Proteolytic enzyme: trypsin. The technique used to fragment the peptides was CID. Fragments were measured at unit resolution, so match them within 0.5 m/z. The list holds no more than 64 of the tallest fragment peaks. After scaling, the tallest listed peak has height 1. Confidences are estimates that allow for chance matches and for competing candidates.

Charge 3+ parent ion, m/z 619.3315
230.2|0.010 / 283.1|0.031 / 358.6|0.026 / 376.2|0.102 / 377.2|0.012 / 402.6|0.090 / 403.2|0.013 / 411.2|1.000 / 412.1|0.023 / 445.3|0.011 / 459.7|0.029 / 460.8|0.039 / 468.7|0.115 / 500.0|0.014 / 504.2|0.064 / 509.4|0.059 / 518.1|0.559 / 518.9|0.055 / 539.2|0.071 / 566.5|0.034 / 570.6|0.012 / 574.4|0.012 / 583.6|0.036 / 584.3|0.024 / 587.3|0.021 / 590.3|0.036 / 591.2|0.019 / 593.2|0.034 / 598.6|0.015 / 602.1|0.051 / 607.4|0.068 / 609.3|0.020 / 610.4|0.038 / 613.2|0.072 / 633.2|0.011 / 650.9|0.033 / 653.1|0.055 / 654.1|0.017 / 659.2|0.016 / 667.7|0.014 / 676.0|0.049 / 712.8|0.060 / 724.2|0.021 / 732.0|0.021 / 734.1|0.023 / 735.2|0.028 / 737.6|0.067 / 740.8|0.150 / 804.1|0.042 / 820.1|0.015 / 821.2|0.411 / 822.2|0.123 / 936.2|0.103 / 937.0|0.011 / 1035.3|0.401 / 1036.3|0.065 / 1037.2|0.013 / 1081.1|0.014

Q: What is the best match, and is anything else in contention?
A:
1. [+229.1629]-SQSTTSDVPANYK[+229.1629] (confidence 0.99)

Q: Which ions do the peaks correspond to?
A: y1 = 376.2 | y1 13C = 377.2 | b6^2+ = 411.2 | y6^2+ = 460.8 | b7^2+ = 468.7 | y7^2+ or b8^2+ = 518.1 | y2 = 539.2 | b9^2+ = 566.5 | b10-H2O^2+ = 593.2 | b10^2+ = 602.1 | y3 = 653.1 | y3 13C = 654.1 | y4 = 724.2 | b5 = 734.1 | b12^2+ = 740.8 | y5 or b6 = 821.2 | b7 = 936.2 | b7 13C = 937.0 | y7 or b8 = 1035.3

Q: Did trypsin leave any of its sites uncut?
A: Count: 0.

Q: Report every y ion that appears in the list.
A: y1, y2, y3, y4 and y6.

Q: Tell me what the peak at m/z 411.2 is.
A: Identity of m/z 411.2: b6^2+ - the first 6 residues (SQSTTS), charge 2+.